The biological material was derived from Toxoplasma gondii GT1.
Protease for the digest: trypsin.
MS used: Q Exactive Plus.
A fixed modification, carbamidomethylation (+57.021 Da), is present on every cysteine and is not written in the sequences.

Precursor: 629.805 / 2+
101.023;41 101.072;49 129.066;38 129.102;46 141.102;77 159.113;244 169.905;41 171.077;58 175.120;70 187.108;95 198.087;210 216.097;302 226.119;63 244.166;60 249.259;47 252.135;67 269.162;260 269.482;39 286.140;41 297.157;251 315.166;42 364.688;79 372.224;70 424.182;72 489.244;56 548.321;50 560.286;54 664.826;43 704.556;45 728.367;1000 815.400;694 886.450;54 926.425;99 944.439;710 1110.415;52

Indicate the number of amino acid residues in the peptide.
Length: 13 residues.

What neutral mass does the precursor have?
1257.595 Da, i.e. (m/z − 1.00728) × 2.

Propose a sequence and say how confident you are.
GASVESPAAENAR - 0.99

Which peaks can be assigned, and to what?
101.072 -> a2; 129.066 -> b2; 159.113 -> internal SV-CO; 175.120 -> y1; 187.108 -> internal SV; 198.087 -> b3-H2O; 216.097 -> b3; 297.157 -> b4-H2O; 315.166 -> b4; 364.688 -> y7^2+; 489.244 -> y4; 560.286 -> y5; 728.367 -> y7; 815.400 -> y8; 926.425 -> y9-H2O; 944.439 -> y9

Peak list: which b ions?
b2, b3 and b4.

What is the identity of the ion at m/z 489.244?
m/z 489.244, ion y4, the last 4 residues (ENAR), charge 1+.

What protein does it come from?
Transmembrane protein (TGGT1_313070, S7UTA1), residues 197 to 209.

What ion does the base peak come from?
Assignment for m/z 728.367: y7, i.e. the last 7 residues (PAAENAR), charge 1+.